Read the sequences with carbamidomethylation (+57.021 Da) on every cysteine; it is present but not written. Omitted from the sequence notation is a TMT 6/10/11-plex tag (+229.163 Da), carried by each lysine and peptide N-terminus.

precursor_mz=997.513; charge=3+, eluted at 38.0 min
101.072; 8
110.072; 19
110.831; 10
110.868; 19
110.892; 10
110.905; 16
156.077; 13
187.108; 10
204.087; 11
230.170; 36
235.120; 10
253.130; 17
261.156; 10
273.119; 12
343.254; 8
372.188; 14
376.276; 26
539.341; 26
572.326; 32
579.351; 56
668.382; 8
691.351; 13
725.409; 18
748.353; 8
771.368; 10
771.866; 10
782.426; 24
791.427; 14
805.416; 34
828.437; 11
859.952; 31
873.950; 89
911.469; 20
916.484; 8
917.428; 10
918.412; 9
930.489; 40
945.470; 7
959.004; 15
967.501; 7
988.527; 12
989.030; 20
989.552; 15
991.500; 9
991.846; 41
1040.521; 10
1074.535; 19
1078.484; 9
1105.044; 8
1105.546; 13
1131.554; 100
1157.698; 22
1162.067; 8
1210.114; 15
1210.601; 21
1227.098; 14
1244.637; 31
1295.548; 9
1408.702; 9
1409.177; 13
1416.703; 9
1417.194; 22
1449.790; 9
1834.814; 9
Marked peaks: 376.276 y1 +K | 539.341 y2 +Y | 668.382 y3 +E | 782.426 y4 +N | 911.469 y5 +E | 1074.535 y6 +Y | 1131.554 y7 +G | 1244.637 y8 +I | 691.351 y9^2 +H | 771.368 y10^2 +C | 917.428 y12^2 +YE | 1210.114 y15^2 +KLD | 343.254 b1 +L | 572.326 b3 +ND | 1157.698 b6 +KLD | 579.351 b6^2 | 1449.790 b8 +YE | 725.409 b8^2 | 805.416 b9^2 +C | 873.950 b10^2 +H | 930.489 b11^2 +I | 959.004 b12^2 +G | 1040.521 b13^2 +Y | 1105.044 b14^2 +E | 1162.067 b15^2 +N | 991.500 precursor-H2O^3 | 991.846 precursor-NH3^3 | 110.072 immonium H | 230.170 tag ion | 771.866 y10^2 13C | 1105.546 b14^2 13C
Top hit: LNDKLDYECHIGYENEYK
Probability correct: 99%
PTMs: only the fixed ones
Matched intensity: 65%
Bond coverage: 13 of 17
Organism: Rattus norvegicus
Measured neutral mass: 2989.517 Da
Residues whose order the peaks leave open: N2-D3, K4-D6, Y7-E8

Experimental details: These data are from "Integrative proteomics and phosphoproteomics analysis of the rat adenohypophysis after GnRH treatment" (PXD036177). The sample under study is from Rattus norvegicus. The protease used was trypsin. How were the spectra acquired? On Q Exactive HF, using HCD.